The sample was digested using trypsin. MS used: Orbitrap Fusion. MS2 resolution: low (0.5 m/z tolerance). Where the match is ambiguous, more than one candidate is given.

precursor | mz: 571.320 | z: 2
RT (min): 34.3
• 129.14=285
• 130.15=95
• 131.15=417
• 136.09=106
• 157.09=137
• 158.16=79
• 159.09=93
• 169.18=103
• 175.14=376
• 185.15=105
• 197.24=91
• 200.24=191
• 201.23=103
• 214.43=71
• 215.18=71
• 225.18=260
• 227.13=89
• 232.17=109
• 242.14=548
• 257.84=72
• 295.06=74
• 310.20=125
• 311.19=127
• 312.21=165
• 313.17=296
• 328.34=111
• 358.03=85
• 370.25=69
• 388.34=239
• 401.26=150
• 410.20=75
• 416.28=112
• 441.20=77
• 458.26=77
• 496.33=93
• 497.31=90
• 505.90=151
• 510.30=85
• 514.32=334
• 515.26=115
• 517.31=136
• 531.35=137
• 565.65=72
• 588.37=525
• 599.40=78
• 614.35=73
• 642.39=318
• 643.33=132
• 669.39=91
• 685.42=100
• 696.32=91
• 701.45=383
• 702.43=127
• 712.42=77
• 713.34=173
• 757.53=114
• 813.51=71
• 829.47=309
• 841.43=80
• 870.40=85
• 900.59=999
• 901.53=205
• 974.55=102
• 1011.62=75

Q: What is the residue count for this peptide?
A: Peptide length = 11 residues.

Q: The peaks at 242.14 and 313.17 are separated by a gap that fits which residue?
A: Delta = 71.03; match: alanine (A) (residue mass 71.04).

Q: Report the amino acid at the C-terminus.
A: It is arginine (R).

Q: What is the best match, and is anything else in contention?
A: LQAQIAEGVGR
How sure: 0.99

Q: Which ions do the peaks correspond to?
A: 175.14 = y1 +R; 232.17 = y2 +G; 388.34 = y4 +GV; 517.31 = y5 +E; 588.37 = y6 +A; 701.45 = y7 +I; 829.47 = y8 +Q; 900.59 = y9 +A; 242.14 = b2 +LQ; 313.17 = b3 +A; 441.20 = b4 +Q; 215.18 = y2-NH3; 370.25 = y4-H2O; 1011.62 = y10-NH3; 225.18 = b2-NH3; 702.43 = y7 iso1; 901.53 = y9 iso1